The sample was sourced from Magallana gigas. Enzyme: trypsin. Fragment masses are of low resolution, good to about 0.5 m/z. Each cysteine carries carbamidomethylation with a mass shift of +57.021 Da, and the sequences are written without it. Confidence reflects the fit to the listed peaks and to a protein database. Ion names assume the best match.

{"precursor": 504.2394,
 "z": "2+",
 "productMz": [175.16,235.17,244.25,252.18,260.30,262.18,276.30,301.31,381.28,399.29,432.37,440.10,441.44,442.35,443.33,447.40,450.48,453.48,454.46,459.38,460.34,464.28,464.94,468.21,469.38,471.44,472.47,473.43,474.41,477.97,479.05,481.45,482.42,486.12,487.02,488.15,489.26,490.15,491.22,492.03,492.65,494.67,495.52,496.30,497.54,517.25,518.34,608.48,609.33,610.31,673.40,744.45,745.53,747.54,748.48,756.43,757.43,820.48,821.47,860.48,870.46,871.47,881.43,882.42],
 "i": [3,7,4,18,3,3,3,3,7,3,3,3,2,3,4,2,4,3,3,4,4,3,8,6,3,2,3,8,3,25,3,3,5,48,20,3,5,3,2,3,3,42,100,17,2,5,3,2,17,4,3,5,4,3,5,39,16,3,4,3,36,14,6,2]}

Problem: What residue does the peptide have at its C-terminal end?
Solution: Arginine, symbol R.

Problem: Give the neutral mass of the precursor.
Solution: By the relation M = (m/z − 1.00728) × 2, M is 1006.464 Da.

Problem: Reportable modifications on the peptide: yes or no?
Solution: Modifications to report: none.

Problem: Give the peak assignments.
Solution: 175.16 y1+, 235.17 b2-NH3+, 252.18 b2+, 276.30 y2+, 381.28 b3-H2O+, 399.29 b3+, 495.52 prec-H2O++, 609.33 y5+, 610.31 y5+ M+1, 756.43 y6+, 757.43 y6+ M+1, 870.46 y7+, 871.47 y7+ M+1

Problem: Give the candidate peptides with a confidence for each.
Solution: HNFTTMTR (confidence 0.98)

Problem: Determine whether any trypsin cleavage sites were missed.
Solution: The peptide contains none.

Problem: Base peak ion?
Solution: The peak at m/z 495.52 is the ion prec-H2O++, which here means the whole peptide after loss of water.